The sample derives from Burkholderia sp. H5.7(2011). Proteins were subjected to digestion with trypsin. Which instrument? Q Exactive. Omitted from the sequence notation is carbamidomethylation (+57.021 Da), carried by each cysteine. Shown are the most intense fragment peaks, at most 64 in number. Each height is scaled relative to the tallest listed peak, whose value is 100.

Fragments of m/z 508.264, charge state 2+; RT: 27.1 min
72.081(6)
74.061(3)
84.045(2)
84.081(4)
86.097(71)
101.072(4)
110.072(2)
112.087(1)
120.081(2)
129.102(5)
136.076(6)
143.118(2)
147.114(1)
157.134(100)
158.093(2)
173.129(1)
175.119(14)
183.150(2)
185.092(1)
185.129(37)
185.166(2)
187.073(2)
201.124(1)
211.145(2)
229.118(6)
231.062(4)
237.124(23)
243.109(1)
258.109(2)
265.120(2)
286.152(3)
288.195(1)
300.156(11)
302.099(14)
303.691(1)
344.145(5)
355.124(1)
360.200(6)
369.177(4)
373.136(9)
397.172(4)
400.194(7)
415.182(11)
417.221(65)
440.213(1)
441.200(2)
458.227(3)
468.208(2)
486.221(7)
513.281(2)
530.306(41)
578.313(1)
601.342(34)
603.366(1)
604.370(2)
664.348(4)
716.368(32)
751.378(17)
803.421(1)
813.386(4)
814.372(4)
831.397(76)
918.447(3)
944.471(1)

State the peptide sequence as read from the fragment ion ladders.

At charge 2+, a precursor m/z of 508.264 gives a neutral mass of 1014.513 Da.

y series, read from the C-terminus, beginning at water plus a proton (19.018):
y1 175.119: +156.101 = R
y3 360.200: +185.081 = maybe A + N, or G + Q; order not shown
y4 417.221: +57.021 = G
y5 530.306: +113.085 = L/I
y6 601.342: +71.036 = A
y7 716.368: +115.026 = D
y8 831.397: +115.029 = D
Taking the last y ion from MH+ leaves 184.12 = maybe A + L/I; order not shown

The b series goes from the N-terminus, and its starting value is a proton (1.007):
b2 185.129: +184.122 = maybe A + L/I; order not shown
b3 300.156: +115.027 = D
b4 415.182: +115.026 = D
b5 486.221: +71.039 = A

That gives (184.122 Da)DDALG(185.081 Da)R; these steps do not settle the rest. Read L as L or I.

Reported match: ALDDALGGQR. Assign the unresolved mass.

Gap 184.122 -> AL (184.121)
Gap 185.081 -> GQ (185.080)
The peptide's calculated mass is 1014.509 Da.

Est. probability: 99%
Assigned peaks:
175.12,y1 +R
360.20,y3 +GQ
417.22,y4 +G
530.31,y5 +L
601.34,y6 +A
716.37,y7 +D
831.40,y8 +D
185.13,b2 +AL
300.16,b3 +D
415.18,b4 +D
486.22,b5 +A
158.09,y1-NH3
286.15,y2-NH3
400.19,y4-NH3
513.28,y5-NH3
813.39,y8-H2O
814.37,y8-NH3
397.17,b4-H2O
468.21,b5-H2O
157.13,a2
458.23,a5
187.07,int. DA
201.12,int. LD-CO
229.12,int. LD
231.06,int. DD
243.11,int. GGQ
302.10,int. DDA
344.15,int. LDD
84.05,Q-NH3 immonium
86.10,L/I immonium
101.07,Q immonium
112.09,R-NH3 immonium